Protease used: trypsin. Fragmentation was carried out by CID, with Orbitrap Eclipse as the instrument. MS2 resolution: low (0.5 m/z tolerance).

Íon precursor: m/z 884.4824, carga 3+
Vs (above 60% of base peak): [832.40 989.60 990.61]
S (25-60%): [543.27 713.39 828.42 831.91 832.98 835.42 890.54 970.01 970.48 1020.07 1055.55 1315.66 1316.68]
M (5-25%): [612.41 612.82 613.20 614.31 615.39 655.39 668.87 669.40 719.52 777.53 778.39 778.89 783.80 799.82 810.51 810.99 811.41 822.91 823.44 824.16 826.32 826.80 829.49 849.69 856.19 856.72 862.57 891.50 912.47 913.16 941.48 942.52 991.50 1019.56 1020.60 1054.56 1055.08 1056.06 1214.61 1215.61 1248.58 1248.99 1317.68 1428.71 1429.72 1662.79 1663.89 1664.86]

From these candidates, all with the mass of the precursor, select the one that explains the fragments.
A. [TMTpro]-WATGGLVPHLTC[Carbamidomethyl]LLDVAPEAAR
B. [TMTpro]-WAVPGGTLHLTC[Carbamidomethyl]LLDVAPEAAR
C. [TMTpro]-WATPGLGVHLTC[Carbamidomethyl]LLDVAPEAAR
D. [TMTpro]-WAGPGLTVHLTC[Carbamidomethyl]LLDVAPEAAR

Pick A, [TMTpro]-WATGGLVPHLTC[Carbamidomethyl]LLDVAPEAAR. Number of matched b and y ions: 24 for A, 20 for B, 21 for C and 21 for D.

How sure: 99%
Peak identities:
y5	543.27
y6	614.31
y7	713.39
y8	828.42
y9	941.48
y10	1054.56
y11	1214.61
y12	1315.66
y13	1428.71
y14++	783.80
y15	1662.79
y15++	832.40
b5	777.53
b6	890.54
b7	989.60
b9++	612.41
b10++	668.87
b11++	719.52
b12++	799.82
b13++	856.19
b14++	912.47
b15++	970.48
b16++	1019.56
b17++	1055.55
y8-H2O	810.51
y8-NH3	811.41
y15-H2O++	822.91
a6	862.57
b5 13C	778.39
y8 13C	829.49
b6 13C	891.50
b7 13C	990.61
y12 13C	1316.68